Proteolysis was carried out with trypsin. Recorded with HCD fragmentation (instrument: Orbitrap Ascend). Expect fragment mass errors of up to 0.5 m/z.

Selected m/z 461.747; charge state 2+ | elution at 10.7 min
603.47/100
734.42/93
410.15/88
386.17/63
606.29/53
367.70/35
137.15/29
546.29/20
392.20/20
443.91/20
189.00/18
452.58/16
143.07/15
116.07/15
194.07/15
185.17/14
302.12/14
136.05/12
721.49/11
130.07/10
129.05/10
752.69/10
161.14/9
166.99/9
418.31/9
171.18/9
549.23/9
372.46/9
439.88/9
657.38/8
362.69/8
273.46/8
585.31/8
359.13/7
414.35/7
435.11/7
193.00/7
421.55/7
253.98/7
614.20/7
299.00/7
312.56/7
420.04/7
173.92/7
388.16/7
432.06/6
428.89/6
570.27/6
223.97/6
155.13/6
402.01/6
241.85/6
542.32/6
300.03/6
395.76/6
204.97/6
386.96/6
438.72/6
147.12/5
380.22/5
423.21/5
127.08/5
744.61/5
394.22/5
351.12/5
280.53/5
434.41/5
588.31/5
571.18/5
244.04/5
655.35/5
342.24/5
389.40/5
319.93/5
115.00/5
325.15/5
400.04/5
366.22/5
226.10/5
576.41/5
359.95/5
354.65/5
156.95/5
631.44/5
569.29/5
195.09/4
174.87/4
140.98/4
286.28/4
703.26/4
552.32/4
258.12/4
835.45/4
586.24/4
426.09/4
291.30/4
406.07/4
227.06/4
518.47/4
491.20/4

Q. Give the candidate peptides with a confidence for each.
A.
  STMGK(+8.01)PQR(+10.01)	0.99

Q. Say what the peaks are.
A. a2 at 161.14 | y1-H2O at 166.99 | b2-H2O at 171.18 | y1 at 185.17 | b2 at 189.00 | b3-H2O or y5^2 at 302.12 | b4-H2O at 359.13 | y6^2 at 367.70 | y3-H2O at 392.20 | y3 at 410.15 | y7^2 at 418.31 | precursor-H2O^2 at 452.58 | y4 at 546.29 | y5 at 603.47 | y6 at 734.42 | y7 at 835.45

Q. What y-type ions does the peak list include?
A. y1, y3, y4, y5, y6 and y7.

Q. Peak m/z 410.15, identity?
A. m/z 410.15 is assigned as y3, that is, the last 3 residues (PQR), charge 1+.

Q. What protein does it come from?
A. Large ribosomal subunit protein uL1 (RPL10A, P62906), residues 208 to 215.

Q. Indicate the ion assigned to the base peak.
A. The peak at m/z 603.47 is the ion y5, which here means the last 5 residues (GKPQR), charge 1+.